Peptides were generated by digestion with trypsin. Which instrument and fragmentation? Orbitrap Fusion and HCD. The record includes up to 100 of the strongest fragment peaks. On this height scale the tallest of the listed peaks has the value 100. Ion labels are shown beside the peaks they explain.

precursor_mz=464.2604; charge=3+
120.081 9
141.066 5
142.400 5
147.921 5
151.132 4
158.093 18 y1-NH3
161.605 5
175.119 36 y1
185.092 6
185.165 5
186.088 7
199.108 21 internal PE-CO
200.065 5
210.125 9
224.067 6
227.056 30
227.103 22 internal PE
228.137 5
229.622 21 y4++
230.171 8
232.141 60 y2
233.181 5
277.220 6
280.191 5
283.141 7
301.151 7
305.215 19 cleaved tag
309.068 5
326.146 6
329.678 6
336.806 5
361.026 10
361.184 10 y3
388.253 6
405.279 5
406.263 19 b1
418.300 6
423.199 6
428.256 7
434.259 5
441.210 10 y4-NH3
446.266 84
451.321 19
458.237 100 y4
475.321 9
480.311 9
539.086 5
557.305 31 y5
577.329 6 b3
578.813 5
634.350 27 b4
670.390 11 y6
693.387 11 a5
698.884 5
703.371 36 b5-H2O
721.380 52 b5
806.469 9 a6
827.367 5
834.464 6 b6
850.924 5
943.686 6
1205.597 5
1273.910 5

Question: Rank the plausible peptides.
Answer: (tmtpro)-TGNGSLVPEGR
How sure: almost certain

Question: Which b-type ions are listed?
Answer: b1, b3, b4, b5 and b6.